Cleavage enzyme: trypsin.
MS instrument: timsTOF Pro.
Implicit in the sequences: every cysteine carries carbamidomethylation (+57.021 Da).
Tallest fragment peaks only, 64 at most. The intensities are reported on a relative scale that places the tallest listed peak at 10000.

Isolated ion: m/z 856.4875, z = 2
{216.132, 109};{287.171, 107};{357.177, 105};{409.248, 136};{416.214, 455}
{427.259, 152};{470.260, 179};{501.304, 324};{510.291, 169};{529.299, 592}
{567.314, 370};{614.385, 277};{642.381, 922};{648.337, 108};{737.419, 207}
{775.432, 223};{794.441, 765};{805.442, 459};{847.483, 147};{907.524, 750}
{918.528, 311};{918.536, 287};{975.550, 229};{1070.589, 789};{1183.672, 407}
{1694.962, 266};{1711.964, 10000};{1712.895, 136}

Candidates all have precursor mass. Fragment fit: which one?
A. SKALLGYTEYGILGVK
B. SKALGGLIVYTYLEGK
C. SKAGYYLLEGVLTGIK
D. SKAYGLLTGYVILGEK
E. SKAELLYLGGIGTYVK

Answer E: SKAELLYLGGIGTYVK.

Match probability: 99%
Interpreted peaks: b2 (216.132), b3 (287.171), y3 (409.248), b4 (416.214), a5 (501.304), y4 (510.291), b5 (529.299), y5 (567.314), a6 (614.385), b6 (642.381), y7 (737.419), y8 (794.441), b7 (805.442), precursor-H2O 2+ (847.483), y9 (907.524), b8 (918.528), b9 (975.550), y10 (1070.589), y11 (1183.672), precursor (1711.964)